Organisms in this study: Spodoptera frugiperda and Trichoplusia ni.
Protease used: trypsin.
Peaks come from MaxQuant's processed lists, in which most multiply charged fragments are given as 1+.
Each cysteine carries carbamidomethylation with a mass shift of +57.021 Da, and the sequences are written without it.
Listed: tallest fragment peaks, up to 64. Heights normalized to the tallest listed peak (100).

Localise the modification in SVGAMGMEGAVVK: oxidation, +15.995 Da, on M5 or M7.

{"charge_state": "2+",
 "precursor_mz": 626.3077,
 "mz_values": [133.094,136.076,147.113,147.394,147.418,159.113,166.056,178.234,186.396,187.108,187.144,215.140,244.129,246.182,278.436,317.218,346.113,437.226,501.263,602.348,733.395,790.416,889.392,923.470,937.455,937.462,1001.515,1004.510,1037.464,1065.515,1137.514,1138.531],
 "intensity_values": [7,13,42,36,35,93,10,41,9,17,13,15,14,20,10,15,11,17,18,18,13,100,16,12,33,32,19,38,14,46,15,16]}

The position is M5, as in SVGAM(+15.99)GMEGAVVK. Checked against y7 at 733.395 and y8 at 790.416: M5 fits, no fit for M7.

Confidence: 99%
Peak annotations: 790.416 -> y8, 159.113 -> a2, 1065.515 -> y11, 147.113 -> y1, 937.455 -> y9, 246.182 -> y2, 1001.515 -> y11-CH4SO, 602.348 -> y6, 187.108 -> b2, 244.129 -> b3, 733.395 -> y7